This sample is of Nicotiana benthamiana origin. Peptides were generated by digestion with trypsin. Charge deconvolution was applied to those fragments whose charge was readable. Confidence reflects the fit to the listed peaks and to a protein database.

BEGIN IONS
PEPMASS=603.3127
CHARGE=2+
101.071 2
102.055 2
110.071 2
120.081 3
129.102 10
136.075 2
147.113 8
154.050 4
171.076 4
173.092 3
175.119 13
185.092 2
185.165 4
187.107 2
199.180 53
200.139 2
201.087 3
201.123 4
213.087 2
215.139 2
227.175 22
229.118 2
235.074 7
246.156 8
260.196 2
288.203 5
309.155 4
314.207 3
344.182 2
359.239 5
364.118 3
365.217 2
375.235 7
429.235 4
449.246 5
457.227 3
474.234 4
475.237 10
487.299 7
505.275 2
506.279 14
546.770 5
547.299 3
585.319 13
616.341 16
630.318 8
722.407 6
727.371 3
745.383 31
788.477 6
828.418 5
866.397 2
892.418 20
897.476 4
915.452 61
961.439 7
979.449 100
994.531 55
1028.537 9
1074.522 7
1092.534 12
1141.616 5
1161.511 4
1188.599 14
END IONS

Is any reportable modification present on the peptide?
Yes, this peptide carries oxidation on M4.

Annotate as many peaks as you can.
175.119 y1+ +R; 246.156 y2+ +A; 359.239 y3+ +I; 487.299 y4+ +Q; 616.341 y5+ +E; 745.383 y6+ +E; 892.418 y7+ +M[+15.9949]; 979.449 y8+ +S; 1092.534 y9+ +L; 546.770 y9++; 227.175 b2+ +IL; 314.207 b3+ +S; 727.371 y6-H2O+; 828.418 y7-CH4SO+; 915.452 y8-CH4SO+; 961.439 y8-H2O+; 1028.537 y9-CH4SO+; 1074.522 y9-H2O+; 199.180 a2+; 201.123 int. LS; 235.074 int. SM[+15.9949]; 364.118 int. SM[+15.9949]E; 101.071 immonium Q; 102.055 immonium E

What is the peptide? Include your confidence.
ILSM[+15.9949]EEQIAR (prob. 99%)

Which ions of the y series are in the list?
y1, y2, y3, y4, y5, y6, y7, y8 and y9.

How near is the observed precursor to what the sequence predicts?
The theoretical value, m/z 603.3134, yields a relative error of -1.1 ppm.

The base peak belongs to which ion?
The peak at m/z 979.449 is assigned to y8+, which represents the last 8 residues (SMEEQIAR), charge 1+.